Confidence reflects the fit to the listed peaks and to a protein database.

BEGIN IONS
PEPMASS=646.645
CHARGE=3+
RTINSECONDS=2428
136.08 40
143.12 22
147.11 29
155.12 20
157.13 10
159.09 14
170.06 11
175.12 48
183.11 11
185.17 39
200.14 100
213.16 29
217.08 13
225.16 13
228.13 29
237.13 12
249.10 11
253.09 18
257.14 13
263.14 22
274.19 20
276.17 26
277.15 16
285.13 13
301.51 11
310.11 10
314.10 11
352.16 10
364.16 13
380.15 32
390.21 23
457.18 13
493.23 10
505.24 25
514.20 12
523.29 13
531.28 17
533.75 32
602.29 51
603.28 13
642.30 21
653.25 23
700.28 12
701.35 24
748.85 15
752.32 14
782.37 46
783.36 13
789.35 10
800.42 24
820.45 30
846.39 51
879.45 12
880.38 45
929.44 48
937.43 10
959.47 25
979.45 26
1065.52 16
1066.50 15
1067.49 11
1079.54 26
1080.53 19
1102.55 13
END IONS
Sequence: [Carbamidomethyl]-AVVDHGDEVIGFHDGWK
Certainty: 0.65
Precursor neutral mass: 1936.913 Da
Explained peaks:
mz,ion
147.11,y(1)
159.09,immonium W
200.14,a(2)
228.13,b(2)
310.11,DHG internal
352.16,VDH internal
390.21,y(3)
457.18,GFHD internal
505.24,y(4)
642.30,y(5)
748.85,y(13)++
789.35,y(6)
846.39,y(7)
880.38,b(8)
959.47,y(8)
979.45,b(9)

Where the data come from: The specimen is from Streptomyces peucetius subsp. caesius. Cleavage enzyme: trypsin. The mass spectrometer used was Q Exactive HF, with HCD as the fragmentation method.